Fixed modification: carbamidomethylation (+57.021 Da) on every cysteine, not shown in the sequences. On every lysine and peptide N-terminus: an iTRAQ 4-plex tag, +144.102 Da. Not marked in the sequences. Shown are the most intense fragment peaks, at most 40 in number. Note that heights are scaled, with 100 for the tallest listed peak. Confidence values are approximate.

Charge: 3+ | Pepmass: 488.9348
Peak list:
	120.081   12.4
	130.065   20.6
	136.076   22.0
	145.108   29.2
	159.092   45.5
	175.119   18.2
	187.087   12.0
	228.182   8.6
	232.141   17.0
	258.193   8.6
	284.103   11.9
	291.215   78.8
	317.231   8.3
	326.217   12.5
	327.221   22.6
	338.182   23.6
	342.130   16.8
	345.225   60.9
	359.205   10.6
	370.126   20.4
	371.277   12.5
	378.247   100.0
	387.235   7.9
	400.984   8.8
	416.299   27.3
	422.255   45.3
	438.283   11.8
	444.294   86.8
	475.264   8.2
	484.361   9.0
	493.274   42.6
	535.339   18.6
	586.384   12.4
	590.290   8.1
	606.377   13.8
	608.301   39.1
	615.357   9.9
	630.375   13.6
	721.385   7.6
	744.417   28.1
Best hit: SLVWNLDDSK
Probability: 99%
Mods: only the fixed ones
Molecular formula: C60[13C]6H105N15[15N]2O20
Intensity explained: 62%
Backbone bonds with an ion: 9 of 9
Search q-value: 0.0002
Annotation: 291.215 y1, 378.247 y2, 493.274 y3, 608.301 y4, 721.385 y5, 232.141 b1, 345.225 b2, 444.294 b3, 630.375 b4, 744.417 b5, 475.264 y3-H2O, 590.290 y4-H2O, 317.231 a2, 416.299 a3, 159.092 imm W, 145.108 whole tag

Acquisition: The sample was taken from Mus musculus. Protein digestion was performed with trypsin. Instrument = Q Exactive.